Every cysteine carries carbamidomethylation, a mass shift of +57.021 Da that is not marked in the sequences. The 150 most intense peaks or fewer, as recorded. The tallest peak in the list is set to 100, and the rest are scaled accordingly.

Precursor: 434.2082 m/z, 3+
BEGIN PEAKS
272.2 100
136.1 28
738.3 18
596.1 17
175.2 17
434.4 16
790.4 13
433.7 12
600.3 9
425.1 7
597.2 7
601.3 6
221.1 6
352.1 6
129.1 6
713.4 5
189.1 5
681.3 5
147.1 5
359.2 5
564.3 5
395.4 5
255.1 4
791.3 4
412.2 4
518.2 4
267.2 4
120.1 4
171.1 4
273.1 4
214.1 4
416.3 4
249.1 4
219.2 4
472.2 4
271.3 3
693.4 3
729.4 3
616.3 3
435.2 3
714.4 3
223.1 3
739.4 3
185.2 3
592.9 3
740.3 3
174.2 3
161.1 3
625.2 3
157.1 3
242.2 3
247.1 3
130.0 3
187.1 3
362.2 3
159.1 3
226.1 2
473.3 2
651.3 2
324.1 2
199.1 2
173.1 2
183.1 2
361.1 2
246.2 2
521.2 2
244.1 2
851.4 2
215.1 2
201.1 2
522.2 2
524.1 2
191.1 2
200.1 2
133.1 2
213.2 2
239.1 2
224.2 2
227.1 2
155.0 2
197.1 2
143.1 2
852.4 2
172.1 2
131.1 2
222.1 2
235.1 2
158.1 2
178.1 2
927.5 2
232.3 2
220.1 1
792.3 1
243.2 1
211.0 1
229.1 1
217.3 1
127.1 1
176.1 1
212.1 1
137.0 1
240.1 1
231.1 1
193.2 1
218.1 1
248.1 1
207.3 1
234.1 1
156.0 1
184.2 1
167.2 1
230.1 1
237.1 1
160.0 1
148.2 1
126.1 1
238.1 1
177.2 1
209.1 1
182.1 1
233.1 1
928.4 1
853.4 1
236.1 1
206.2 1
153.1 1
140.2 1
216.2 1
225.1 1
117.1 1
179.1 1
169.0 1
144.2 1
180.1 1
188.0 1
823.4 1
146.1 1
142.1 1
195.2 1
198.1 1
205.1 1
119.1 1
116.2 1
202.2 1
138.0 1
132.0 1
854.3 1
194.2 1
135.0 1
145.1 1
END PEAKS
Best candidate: VCNHPELFER
Match confidence: good
Modified residues: only the fixed ones; Precursor mass error: -0.2 ppm; Share of listed intensity explained: 9%; Cleavages seen: 4 of 9; Measured neutral mass: 1299.603 Da; Order not shown by the fragments: V1-H4, L7-E9
Peak assignments: 120.1 [Imm-F]; 175.2 [y1]; 564.3 [y4]; 693.4 [y5]; 790.4 [y6]; 791.3 [y6 isotope]

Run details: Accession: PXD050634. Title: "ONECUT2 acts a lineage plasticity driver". The biological source of the sample is Homo sapiens. Sample details: treatment: Myc-Trap pull-down (bait ONECUT2-myc); extract: Myc-Trap immunoprecipitate, in-gel tryptic digest. Digestion of the proteins employed trypsin. These spectra were measured on Orbitrap Fusion Lumos. Fragment masses are of low resolution, good to about 0.5 m/z.